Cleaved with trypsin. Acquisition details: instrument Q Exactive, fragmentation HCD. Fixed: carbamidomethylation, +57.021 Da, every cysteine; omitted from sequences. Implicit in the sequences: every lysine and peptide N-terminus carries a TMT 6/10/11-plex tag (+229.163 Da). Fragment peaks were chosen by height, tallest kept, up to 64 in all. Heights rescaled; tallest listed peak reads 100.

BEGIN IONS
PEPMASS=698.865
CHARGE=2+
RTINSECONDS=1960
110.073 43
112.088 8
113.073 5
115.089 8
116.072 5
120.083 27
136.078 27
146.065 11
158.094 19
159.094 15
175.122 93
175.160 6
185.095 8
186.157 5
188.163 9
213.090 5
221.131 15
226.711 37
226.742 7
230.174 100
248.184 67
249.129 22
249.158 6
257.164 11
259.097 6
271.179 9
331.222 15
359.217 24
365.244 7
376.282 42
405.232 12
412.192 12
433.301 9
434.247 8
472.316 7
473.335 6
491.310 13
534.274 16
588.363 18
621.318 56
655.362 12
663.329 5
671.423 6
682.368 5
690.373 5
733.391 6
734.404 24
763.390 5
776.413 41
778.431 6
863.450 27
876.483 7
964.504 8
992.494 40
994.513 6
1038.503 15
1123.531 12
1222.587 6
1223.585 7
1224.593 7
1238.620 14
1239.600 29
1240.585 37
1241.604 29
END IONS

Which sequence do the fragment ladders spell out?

Precursor (2+) at m/z 698.865: neutral mass 1395.715 Da.

y ions in order from the C-terminus, measured from water plus a proton (19.018):
y1 175.122: +156.104 = R
y3 405.232: +230.110 = a gap that may be E + T, or M + V (this step gives no order)
y4 534.274: +129.042 = E
y5 663.329: +129.055 = E
y6 776.413: +113.084 = L/I
y8 1038.503: +262.090 = a gap that may be D + F, or M + M (this step gives no order)
Gap between the last y ion and the whole peptide (MH+): 358.22 = E with the terminal +229.16

b series (read from the N-terminus; start 1.007, a proton):
b1 359.217: +358.210 = E with the terminal +229.16
b3 621.318: +262.101 = a gap that may be D + F (this step gives no order)
b4 734.404: +113.086 = L/I
b5 863.450: +129.046 = E
b6 992.494: +129.044 = E
b7 1123.531: +131.037 = M
b8 1222.587: +99.056 = V
The whole peptide (MH+ - H2O) lies 156.13 above the last b ion, matching R

These steps get as far as E<gap 262.101>LEEMVR, leaving the gaps open. Read L as L or I.

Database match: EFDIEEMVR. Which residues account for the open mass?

262.101 = FD (calculated 262.095)
Whole peptide: calculated 1395.691 Da, measured 1395.715.

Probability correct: 0.99
Fragment assignments:
mz,ion
112.09,imm R-NH3
120.08,imm F
158.09,y1-NH3
175.12,y1
230.17,whole tag
257.16,y2-NH3
331.22,a1
359.22,b1
405.23,y3
534.27,y4
621.32,b3
663.33,y5
734.40,b4
776.41,y6
863.45,b5
964.50,a6
992.49,b6
1038.50,y8
1123.53,b7
1222.59,b8
1223.59,b8 M+1
1224.59,b8 M+2